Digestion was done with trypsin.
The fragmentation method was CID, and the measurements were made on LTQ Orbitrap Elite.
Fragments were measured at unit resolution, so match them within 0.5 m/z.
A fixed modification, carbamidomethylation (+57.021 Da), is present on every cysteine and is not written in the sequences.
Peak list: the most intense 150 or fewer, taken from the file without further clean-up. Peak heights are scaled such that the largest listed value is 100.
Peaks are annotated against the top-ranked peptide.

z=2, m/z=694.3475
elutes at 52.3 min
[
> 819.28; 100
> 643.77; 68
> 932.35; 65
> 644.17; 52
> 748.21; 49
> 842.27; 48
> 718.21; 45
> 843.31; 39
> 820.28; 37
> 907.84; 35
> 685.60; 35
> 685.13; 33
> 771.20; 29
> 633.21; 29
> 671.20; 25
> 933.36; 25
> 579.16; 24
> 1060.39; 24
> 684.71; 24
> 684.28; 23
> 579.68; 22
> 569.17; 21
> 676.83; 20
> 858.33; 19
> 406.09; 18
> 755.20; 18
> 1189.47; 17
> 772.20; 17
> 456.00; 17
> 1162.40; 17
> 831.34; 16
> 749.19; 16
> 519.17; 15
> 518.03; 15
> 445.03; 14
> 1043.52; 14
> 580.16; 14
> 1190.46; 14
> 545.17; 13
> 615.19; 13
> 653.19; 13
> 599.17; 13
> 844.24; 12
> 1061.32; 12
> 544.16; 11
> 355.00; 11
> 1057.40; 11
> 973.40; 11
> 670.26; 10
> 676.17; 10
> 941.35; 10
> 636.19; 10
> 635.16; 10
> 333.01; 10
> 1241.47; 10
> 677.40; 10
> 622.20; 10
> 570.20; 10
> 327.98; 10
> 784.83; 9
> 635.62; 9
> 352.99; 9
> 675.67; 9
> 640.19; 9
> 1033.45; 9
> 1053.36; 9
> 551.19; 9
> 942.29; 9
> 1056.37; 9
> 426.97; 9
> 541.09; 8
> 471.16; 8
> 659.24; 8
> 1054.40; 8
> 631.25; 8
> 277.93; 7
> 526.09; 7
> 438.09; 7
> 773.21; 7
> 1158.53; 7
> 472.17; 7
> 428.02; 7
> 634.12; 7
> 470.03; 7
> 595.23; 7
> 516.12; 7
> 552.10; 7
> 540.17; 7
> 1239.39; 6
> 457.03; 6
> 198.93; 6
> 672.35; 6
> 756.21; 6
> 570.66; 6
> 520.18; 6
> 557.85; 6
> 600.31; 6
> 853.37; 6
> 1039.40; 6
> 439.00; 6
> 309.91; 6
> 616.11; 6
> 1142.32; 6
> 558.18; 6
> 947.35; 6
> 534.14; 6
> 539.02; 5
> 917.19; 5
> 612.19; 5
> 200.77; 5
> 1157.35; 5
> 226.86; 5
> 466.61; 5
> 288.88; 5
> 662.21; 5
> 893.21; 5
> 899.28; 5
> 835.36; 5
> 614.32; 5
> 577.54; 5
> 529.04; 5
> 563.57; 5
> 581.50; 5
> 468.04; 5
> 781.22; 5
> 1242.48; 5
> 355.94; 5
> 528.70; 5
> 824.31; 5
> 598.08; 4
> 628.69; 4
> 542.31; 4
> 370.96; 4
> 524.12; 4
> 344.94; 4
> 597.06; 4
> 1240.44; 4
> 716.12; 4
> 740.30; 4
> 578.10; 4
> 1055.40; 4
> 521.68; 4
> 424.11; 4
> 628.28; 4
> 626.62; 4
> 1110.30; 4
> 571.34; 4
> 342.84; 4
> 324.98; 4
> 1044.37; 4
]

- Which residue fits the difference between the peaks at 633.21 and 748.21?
  The observed gap, 115.00, agrees with the residue mass of aspartate (D), 115.03.

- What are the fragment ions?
  y4 = 406.09; y5 = 519.17; y6 = 633.21; y7 = 748.21; y8 = 819.28; y9 = 932.35; y10 = 1060.39; y11 = 1189.47; y12^2+ = 643.77; b2 = 198.93; b3 = 327.98; b4 = 456.00; b5 = 569.17; b6 = 640.19; b7 = 755.20; b10 = 1039.40; b12 = 1241.47; b4-H2O = 438.09; b5-H2O = 551.19; b6-H2O = 622.20; a5 = 541.09; p-H2O^2+ = 685.60; b4 M+1 = 457.03; y5 M+1 = 520.18; b5 M+1 = 570.20; y6 M+1 = 634.12; y7 M+1 = 749.19; b7 M+1 = 756.21; y8 M+1 = 820.28; y9 M+1 = 933.36; y10 M+1 = 1061.32; y11 M+1 = 1190.46; b12 M+1 = 1242.48

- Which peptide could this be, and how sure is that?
  TPEQLADNLGAMK
Chance of being right: 99%

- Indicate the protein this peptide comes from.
  Aldo/keto reductase (A4A59_08680, A0A154IRH7, Rhizobium leguminosarum), residues 291 to 303 (not unique: other genes encoding it, 25).

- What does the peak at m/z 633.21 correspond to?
  Ion: y6. m/z: 633.21. Corresponds to the last 6 residues (NLGAMK), charge 1+.

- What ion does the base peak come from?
  m/z: 819.28 | Ion: y8 | Description: the last 8 residues (ADNLGAMK), charge 1+